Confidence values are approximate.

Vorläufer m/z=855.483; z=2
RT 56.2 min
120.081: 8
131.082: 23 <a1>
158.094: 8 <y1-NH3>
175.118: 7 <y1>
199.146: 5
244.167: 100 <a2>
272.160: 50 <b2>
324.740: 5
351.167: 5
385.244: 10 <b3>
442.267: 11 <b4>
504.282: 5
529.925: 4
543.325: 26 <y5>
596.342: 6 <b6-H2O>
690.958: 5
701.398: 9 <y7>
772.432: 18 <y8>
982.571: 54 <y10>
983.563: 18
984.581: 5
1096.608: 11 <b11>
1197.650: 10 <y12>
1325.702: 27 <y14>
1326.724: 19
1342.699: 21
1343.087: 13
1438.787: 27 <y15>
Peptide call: [Carbamidomethyl]-TILGATNPLASAPGTIR
Estimated probability: 65%
Alternatives: other [35%]
Neutral mass: 1708.951 Da

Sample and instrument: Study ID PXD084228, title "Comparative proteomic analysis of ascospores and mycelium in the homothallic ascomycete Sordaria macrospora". Origin (species): Sordaria macrospora. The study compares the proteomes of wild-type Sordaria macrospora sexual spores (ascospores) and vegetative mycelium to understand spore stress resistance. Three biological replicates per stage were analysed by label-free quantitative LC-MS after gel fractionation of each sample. Sample details: genotype: wild type; medium: SWG medium. Enzyme: trypsin. Fragmentation: HCD; instrument: Q Exactive HF.